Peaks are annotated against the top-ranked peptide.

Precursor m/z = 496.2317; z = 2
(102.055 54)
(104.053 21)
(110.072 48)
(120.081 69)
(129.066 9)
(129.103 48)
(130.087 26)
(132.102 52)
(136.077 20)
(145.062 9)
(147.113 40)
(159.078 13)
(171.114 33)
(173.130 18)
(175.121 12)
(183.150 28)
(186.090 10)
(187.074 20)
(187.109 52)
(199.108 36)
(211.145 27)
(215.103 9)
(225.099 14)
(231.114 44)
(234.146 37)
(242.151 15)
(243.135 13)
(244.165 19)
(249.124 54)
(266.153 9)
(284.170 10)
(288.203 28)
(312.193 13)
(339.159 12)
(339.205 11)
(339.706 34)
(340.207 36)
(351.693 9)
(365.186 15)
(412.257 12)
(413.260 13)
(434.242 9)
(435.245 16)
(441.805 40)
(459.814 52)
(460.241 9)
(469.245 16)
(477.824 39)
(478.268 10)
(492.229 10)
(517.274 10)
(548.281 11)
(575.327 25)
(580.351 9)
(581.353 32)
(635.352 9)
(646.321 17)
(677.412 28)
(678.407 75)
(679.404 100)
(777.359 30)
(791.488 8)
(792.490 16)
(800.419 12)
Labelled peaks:
| m/z | ion |
|---|---|
| 175.121 | y1 |
| 288.203 | y2 |
| 517.274 | y4 |
| 646.321 | y5 |
| 777.359 | y6 |
| 215.103 | b2 |
| 187.109 | a2 |
| 102.055 | imm. E |
| 104.053 | imm. M |
Suggested sequence: DVMENDIR [fairly high]
Theoretical neutral mass: 990.4440 Da
Precursor error: +4.8 ppm
Share of listed intensity explained: 14%
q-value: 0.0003
Source protein: Tyrosine--tRNA ligase, mitochondrial (MSY1, P48527)
Position in protein: 142-149
Organism: Saccharomyces cerevisiae
Observed mass: 990.449 Da
Order not shown by the fragments: D1-V2, N5-D6

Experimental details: In terms of species, the sample is from Saccharomyces cerevisiae. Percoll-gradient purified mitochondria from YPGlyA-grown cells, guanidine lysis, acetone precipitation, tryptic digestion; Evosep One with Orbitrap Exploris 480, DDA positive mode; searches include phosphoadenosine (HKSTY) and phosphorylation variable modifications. Proteins were digested with trypsin. Fragmented using HCD.